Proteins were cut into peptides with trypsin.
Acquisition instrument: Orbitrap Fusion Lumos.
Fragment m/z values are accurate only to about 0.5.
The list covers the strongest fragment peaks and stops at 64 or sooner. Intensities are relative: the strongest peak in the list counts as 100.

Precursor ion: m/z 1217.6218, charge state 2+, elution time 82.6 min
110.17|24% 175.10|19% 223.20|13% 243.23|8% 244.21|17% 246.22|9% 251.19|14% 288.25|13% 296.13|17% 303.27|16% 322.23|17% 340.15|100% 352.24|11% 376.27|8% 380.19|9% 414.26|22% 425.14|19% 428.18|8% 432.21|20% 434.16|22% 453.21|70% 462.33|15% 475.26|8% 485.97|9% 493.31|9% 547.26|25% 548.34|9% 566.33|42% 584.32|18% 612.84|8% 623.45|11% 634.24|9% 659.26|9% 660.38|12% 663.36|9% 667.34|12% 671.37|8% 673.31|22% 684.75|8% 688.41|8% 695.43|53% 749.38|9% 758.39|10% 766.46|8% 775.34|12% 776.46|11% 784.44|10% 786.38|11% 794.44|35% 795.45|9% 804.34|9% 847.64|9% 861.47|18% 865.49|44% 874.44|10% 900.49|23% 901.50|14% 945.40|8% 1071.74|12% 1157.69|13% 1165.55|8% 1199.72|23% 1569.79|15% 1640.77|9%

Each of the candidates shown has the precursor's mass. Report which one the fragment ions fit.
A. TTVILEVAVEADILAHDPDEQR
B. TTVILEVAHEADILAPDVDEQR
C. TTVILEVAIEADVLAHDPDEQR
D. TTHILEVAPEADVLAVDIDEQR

The answer is TTHILEVAPEADVLAVDIDEQR, option D.

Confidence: 0.99
Identified fragments: 303.27 is y2, 432.21 is y3, 547.26 is y4, 660.38 is y5, 775.34 is y6, 874.44 is y7, 945.40 is y8, 1157.69 is y10, 1569.79 is y14, 1640.77 is y15, 340.15 is b3, 453.21 is b4, 566.33 is b5, 695.43 is b6, 794.44 is b7, 865.49 is b8, 414.26 is y3-H2O, 758.39 is y6-NH3, 322.23 is b3-H2O, 667.34 is a6, 766.46 is a7, 175.10 is y1 or a2, 110.17 is immonium H, 795.45 is b7 iso1